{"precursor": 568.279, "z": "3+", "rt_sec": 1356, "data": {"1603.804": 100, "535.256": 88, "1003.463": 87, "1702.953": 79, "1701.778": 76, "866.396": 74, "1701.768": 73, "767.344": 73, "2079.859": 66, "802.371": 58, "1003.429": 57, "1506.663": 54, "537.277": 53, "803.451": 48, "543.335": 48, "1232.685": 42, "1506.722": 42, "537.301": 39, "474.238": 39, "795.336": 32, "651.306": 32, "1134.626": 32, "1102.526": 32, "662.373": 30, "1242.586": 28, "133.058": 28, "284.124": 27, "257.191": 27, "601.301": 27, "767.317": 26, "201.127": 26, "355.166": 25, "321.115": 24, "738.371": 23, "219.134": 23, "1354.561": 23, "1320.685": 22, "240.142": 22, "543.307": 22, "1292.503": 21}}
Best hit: VPADAFVHVDDFGSAR
Estimated probability: 99%
Alternatives: none
PTMs: none
Molecular formula: C76H111N21O24
Monoisotopic mass: 1701.8111 Da
Cleavages seen: 8 of 15
Observed mass: 1701.815 Da
Fragment matches: 284.124 (int(PAD)); 355.166 (int(PADA)); 535.256 (y(15)^3+); 537.277 (y(5)); 601.301 (b(6)); 767.344 (y(7)); 802.371 (y(15)^2+); 866.396 (y(8)); 1003.463 (y(9)); 1102.526 (y(10)); 1320.685 (y(12)); 1506.722 (y(14)); 1603.804 (y(15))

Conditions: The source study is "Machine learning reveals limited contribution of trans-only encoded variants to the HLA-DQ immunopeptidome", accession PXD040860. Taxon: Homo sapiens. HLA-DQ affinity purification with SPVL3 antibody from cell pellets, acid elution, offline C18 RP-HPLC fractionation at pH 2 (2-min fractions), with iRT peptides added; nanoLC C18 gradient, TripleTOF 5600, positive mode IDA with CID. Recorded for this sample: run type: fraction series; strain: IHW09063; material: HLA-homozygous B lymphoblastoid cells; medium: RPMI with 15% fetal bovine serum and sodium pyruvate; extract: HLA-DQ-bound peptides (SPVL3 antibody affinity eluate); fraction: RP-HPLC fraction 21. Digestion: none; peptides measured without protease treatment. The experiment used TripleTOF 5600 as its mass spectrometer.